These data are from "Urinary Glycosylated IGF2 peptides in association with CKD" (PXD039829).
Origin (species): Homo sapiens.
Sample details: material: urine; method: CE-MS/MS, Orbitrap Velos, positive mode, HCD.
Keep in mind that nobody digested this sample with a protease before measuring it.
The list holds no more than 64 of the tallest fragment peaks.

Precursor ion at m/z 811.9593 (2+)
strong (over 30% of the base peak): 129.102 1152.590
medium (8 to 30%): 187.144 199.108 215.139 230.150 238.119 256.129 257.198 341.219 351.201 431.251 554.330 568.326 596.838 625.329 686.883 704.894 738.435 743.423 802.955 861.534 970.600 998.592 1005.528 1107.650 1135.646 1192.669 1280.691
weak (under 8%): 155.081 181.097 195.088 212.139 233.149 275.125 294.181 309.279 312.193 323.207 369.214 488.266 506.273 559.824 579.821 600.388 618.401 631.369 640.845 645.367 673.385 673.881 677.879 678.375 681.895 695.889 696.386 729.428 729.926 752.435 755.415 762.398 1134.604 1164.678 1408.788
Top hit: LTKKFSRHHGPTIT 0.99
Chemical formula: C73H119N23O19; Precursor error: -0.7 ppm; Intensity explained: 68%; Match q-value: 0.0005; Taxon: Homo sapiens; Precursor neutral mass: 1621.904 Da
Matched peaks:
m/z 233.149: y2
m/z 431.251: y4
m/z 488.266: y5
m/z 625.329: y6
m/z 762.398: y7
m/z 1005.528: y9
m/z 1152.590: y10
m/z 1280.691: y11
m/z 640.845: y11^2
m/z 1408.788: y12
m/z 704.894: y12^2
m/z 755.415: y13^2
m/z 215.139: b2
m/z 618.401: b5
m/z 861.534: b7
m/z 998.592: b8
m/z 1135.646: b9
m/z 568.326: b9^2
m/z 1192.669: b10
m/z 596.838: b10^2
m/z 645.367: b11^2
m/z 695.889: b12^2
m/z 752.435: b13^2
m/z 696.386: y12-NH3^2
m/z 600.388: b5-H2O
m/z 559.824: b9-NH3^2
m/z 686.883: b12-H2O^2
m/z 743.423: b13-H2O^2
m/z 187.144: a2
m/z 970.600: a8
m/z 1107.650: a9
m/z 1164.678: a10
m/z 802.955: prec-H2O^2
m/z 155.081: internal GP
m/z 181.097: internal PT-H2O
m/z 195.088: internal HG
m/z 199.108: internal PT
m/z 212.139: internal TK-H2O
m/z 230.150: internal TK
m/z 238.119: internal GPT-H2O
m/z 256.129: internal GPT
m/z 257.198: internal KK
m/z 275.125: internal HH
m/z 294.181: internal PTI-H2O
m/z 312.193: internal PTI
m/z 369.214: internal GPTI